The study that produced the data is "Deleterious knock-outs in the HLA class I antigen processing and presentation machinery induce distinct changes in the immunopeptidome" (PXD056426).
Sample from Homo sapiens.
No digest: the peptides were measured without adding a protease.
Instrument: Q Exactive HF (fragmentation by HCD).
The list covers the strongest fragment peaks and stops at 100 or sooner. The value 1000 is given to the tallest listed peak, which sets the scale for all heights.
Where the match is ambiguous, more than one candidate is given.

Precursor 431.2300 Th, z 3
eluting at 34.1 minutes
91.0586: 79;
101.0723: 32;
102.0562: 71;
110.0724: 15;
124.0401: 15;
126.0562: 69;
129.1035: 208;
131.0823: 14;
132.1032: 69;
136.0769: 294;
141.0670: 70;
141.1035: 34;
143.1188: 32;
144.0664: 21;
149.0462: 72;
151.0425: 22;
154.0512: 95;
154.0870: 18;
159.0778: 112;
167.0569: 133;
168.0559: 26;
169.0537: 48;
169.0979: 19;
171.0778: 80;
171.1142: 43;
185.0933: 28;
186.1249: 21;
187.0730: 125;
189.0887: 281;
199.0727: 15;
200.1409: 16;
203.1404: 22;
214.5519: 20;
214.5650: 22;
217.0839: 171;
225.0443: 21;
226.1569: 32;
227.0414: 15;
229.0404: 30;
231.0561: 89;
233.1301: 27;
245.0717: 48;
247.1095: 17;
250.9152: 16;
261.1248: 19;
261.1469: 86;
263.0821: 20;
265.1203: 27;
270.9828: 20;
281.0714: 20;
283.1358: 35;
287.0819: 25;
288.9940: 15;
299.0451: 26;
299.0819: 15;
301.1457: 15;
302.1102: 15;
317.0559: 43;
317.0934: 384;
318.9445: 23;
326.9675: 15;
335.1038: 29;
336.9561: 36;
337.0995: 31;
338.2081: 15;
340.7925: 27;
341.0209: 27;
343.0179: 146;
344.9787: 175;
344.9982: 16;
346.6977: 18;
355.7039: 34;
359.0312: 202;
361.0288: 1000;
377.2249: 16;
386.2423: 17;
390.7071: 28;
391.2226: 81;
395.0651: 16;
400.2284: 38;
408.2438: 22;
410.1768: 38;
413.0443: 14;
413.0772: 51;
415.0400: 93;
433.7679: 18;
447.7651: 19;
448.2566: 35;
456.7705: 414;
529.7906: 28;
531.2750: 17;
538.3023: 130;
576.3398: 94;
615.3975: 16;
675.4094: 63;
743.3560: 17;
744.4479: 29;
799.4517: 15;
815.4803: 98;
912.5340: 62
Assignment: SEYPAERKQAL
ID confidence: secure
Modified residues: none
Monoisotopic mass: 1290.6568 Da
Precursor mass error: +8.8 ppm
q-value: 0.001
Organism: Homo sapiens
Neutral mass: 1290.668 Da
Order not fixed by the main ion series: S1-E2, R7-Q9
Interpreted peaks: 456.7705 (y8 2+); 136.0769 (Imm-Y); 189.0887 (a2); 217.0839 (b2); 538.3023 (y9 2+); 815.4803 (y7); 102.0562 (Imm-E); 132.1032 (y1); 912.5340 (y8); 448.2566 (y8-NH3 2+); 101.0723 (Imm-Q); 744.4479 (y6); 529.7906 (y9-NH3 2+); 408.2438 (y7 2+); 203.1404 (y2); 447.7651 (y8-H2O 2+); 615.3975 (y5); 199.0727 (b2-H2O)